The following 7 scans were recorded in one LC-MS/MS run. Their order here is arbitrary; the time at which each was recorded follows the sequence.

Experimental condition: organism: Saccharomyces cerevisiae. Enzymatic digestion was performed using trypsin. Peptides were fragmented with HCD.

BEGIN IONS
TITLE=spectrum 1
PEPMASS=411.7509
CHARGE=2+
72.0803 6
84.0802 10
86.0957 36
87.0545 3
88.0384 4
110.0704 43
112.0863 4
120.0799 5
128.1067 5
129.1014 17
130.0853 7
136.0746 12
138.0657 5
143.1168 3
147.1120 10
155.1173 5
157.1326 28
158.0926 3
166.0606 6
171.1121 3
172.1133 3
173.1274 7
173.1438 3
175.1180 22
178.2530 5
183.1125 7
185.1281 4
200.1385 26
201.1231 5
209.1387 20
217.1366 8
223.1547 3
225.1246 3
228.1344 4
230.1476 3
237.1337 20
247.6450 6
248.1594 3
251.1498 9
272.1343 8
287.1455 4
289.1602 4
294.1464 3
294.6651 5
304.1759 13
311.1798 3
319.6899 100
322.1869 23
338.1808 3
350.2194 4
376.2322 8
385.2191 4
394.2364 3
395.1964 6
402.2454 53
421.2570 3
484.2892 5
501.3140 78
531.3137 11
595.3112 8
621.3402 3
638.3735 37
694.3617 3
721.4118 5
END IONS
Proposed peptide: ALHVLNR (prob. 99%)
Interpreted peaks:
- 72.0803: imm(V)
- 86.0957: imm(L/I)
- 87.0545: imm(N)
- 110.0704: imm(H)
- 112.0863: imm(R-NH3)
- 157.1326: a2
- 158.0926: y1-NH3
- 175.1180: y1
- 185.1281: b2
- 200.1385: internal LN-CO
- 209.1387: internal HV-CO
- 223.1547: internal LH-CO
- 228.1344: internal LN
- 237.1337: internal HV
- 251.1498: internal LH
- 272.1343: y2-NH3
- 289.1602: y2
- 304.1759: b3-H2O
- 311.1798: y5-NH3 2+
- 319.6899: y5 2+
- 322.1869: b3
- 350.2194: internal LHV
- 376.2322: y6 2+
- 385.2191: y3-NH3
- 402.2454: y3
- 421.2570: b4
- 484.2892: y4-NH3
- 501.3140: y4
- 621.3402: y5-NH3
- 638.3735: y5
Eluted at 54.6 min

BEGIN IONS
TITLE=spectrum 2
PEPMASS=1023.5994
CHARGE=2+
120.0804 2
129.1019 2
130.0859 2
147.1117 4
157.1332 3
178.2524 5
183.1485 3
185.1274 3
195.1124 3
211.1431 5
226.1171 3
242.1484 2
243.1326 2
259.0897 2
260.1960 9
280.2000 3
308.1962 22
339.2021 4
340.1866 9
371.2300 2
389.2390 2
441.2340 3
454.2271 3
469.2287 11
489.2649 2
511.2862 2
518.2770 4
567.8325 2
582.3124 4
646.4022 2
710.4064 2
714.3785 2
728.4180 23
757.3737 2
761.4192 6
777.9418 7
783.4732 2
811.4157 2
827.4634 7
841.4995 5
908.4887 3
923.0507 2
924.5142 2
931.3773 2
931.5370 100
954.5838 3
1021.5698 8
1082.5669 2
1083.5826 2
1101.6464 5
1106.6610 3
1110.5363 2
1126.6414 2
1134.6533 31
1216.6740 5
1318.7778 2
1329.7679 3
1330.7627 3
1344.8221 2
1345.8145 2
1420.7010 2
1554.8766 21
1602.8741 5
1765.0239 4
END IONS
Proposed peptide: AIPPLPQLDFLLPLEEIK (prob. 99%)
Interpreted peaks:
- 120.0804: imm(F)
- 129.1019: y1-H2O
- 130.0859: y1-NH3
- 147.1117: y1
- 157.1332: a2
- 183.1485: internal IP-CO
- 185.1274: b2
- 195.1124: internal PP
- 211.1431: internal IP
- 226.1171: internal PQ
- 242.1484: internal QL
- 243.1326: internal LE
- 259.0897: internal EE
- 260.1960: y2
- 308.1962: internal IPP
- 339.2021: internal LPQ
- 340.1866: internal PLE
- 371.2300: y3-H2O
- 389.2390: y3
- 454.2271: internal PQLD
- 469.2287: internal PLEE
- 518.2770: y4
- 582.3124: internal PLEEI
- 710.4064: y6-H2O
- 714.3785: internal PQLDFL
- 728.4180: y6
- 777.9418: y13 2+
- 841.4995: y7
- 931.5370: y16 2+
- 954.5838: y8
- 1101.6464: y9
- 1216.6740: y10
- 1318.7778: b12
- 1329.7679: y11
- 1330.7627: y11 M+1
- 1554.8766: y13
- 1765.0239: y15
Eluted at 112.9 min

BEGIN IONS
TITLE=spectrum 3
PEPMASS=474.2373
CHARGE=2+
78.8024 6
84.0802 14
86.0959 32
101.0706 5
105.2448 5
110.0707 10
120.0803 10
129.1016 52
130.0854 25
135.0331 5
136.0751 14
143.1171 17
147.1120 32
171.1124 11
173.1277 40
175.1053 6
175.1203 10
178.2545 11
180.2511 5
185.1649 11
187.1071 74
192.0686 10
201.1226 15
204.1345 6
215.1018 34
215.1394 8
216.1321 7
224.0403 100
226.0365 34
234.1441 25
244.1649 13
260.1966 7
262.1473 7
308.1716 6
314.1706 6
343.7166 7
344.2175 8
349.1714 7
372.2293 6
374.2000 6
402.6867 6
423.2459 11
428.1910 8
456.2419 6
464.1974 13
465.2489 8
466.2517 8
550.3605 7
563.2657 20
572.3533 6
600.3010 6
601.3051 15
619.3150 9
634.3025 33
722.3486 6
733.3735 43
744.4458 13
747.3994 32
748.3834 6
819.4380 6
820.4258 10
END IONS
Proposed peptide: DVVAVDDSK (prob. 99%)
Interpreted peaks:
- 84.0802: imm(K-NH3)
- 129.1016: y1-H2O
- 130.0854: y1-NH3
- 147.1120: y1
- 187.1071: a2
- 215.1018: b2
- 216.1321: y2-H2O
- 234.1441: y2
- 314.1706: b3
- 349.1714: y3
- 464.1974: y4
- 563.2657: y5
- 634.3025: y6
- 733.3735: y7
Eluted at 52.1 min

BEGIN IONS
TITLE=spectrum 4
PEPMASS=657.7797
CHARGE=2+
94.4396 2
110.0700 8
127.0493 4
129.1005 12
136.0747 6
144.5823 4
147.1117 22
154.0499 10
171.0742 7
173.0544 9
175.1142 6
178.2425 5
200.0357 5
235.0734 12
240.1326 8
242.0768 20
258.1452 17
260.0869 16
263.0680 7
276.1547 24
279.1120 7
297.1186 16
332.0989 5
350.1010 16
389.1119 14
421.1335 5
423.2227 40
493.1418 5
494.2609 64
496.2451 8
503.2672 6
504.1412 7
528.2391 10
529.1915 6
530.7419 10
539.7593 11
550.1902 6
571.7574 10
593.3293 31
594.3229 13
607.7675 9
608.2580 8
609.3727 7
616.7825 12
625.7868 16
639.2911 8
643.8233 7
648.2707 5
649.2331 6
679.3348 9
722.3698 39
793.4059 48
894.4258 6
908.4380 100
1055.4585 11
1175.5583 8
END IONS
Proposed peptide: GDSM[+15.9949]DAEVAFEK (prob. 99%)
Interpreted peaks:
- 129.1005: y1-H2O
- 147.1117: y1
- 173.0544: b2
- 235.0734: internal SM[+15.9949]
- 242.0768: b3-H2O
- 258.1452: y2-H2O
- 260.0869: b3
- 263.0680: internal M[+15.9949]D
- 276.1547: y2
- 350.1010: internal DSM[+15.9949]
- 389.1119: b4-H2O
- 423.2227: y3
- 494.2609: y4
- 504.1412: b5-H2O
- 528.2391: y9 2+
- 529.1915: b6-CH4SO
- 571.7574: y10 2+
- 593.3293: y5
- 722.3698: y6
- 793.4059: y7
- 908.4380: y8
- 1055.4585: y9
Eluted at 65.2 min

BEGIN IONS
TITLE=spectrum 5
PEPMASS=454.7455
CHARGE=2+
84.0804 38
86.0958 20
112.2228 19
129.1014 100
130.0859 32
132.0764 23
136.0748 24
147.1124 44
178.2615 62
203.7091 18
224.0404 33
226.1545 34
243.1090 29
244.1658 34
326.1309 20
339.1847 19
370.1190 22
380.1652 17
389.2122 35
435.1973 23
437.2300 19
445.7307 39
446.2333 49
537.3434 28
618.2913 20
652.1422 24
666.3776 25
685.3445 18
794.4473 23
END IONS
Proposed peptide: NQEYVKK (prob. 95%)
Interpreted peaks:
- 84.0804: imm(K-NH3)
- 129.1014: y1-H2O
- 130.0859: y1-NH3
- 136.0748: imm(Y)
- 147.1124: y1
- 243.1090: b2
- 389.2122: y6-NH3 2+
- 446.2333: prec-NH3 2+
- 537.3434: y4
- 666.3776: y5
- 794.4473: y6
Eluted at 32.3 min

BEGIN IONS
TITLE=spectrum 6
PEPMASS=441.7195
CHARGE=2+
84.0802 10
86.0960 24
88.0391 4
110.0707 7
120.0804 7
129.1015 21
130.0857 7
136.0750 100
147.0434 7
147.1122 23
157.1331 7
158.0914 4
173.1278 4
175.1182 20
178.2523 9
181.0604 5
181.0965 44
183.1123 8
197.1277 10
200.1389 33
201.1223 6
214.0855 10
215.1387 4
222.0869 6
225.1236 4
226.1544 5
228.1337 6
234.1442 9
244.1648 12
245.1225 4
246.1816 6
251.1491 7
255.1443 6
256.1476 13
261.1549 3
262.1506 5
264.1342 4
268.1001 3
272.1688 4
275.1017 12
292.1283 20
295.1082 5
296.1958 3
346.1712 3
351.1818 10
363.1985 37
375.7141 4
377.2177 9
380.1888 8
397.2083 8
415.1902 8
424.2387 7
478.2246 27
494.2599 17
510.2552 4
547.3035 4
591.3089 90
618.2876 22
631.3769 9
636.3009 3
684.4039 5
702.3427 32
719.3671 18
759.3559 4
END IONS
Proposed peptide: YQLDTSR (prob. 99%)
Interpreted peaks:
- 86.0960: imm(L/I)
- 88.0391: imm(D)
- 136.0750: imm(Y)
- 158.0914: y1-NH3
- 175.1182: y1
- 245.1225: y2-NH3
- 262.1506: y2
- 264.1342: a2
- 275.1017: b2-NH3
- 292.1283: b2
- 346.1712: y3-NH3
- 351.1818: y6-H2O 2+
- 363.1985: y3
- 377.2177: a3
- 478.2246: y4
- 591.3089: y5
- 702.3427: y6-NH3
- 719.3671: y6
Eluted at 55.2 min

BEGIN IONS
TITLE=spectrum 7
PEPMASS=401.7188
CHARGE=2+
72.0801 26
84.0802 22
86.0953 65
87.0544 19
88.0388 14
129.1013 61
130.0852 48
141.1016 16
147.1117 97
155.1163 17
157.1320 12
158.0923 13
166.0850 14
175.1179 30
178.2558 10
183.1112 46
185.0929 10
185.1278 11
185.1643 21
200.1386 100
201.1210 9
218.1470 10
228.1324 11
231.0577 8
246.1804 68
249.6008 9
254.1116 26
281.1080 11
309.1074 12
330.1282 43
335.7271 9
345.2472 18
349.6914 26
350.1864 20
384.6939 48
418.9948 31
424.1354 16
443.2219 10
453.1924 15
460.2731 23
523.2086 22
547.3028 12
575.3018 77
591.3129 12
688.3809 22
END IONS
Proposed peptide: NLDDVVK (prob. 99%)
Interpreted peaks:
- 72.0801: imm(V)
- 84.0802: imm(K-NH3)
- 86.0953: imm(L/I)
- 87.0544: a1
- 88.0388: imm(D)
- 129.1013: y1-H2O
- 130.0852: y1-NH3
- 147.1117: y1
- 200.1386: a2
- 228.1324: b2
- 231.0577: internal DD
- 246.1804: y2
- 330.1282: internal DDV
- 345.2472: y3
- 460.2731: y4
- 575.3018: y5
- 688.3809: y6
Eluted at 62.2 min